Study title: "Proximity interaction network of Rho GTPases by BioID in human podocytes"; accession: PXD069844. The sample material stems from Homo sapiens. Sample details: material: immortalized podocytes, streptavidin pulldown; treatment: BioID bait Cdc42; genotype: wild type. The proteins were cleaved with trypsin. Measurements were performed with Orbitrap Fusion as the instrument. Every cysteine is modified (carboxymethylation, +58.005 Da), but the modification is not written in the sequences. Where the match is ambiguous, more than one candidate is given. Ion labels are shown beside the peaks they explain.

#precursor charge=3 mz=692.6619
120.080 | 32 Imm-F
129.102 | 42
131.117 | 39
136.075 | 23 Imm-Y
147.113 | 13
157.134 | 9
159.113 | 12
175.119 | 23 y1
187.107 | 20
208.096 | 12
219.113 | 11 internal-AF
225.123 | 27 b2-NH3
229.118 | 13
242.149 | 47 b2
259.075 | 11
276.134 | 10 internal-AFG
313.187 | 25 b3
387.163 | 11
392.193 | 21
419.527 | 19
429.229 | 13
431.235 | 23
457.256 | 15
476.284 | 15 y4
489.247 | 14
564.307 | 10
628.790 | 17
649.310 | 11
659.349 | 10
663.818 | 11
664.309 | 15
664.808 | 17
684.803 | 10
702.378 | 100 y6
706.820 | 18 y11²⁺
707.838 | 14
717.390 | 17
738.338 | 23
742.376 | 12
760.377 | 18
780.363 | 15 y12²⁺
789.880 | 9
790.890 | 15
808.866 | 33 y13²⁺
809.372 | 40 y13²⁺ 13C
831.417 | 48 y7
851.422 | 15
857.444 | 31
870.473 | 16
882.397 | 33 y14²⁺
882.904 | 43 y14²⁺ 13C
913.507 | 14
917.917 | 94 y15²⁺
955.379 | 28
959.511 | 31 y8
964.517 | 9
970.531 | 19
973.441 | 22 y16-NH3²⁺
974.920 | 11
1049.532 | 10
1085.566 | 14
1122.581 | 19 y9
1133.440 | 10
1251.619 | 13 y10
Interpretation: LQAFGFCEYKEPESTLR
Reliability: 99%
Formula: C93H138N22O30S
Theoretical neutral mass: 2074.9670 Da
Share of listed intensity explained: 52%
Protein: RNA-binding protein 25 (RBM25, P49756)
Protein positions: 126-142
Protein's organism: Homo sapiens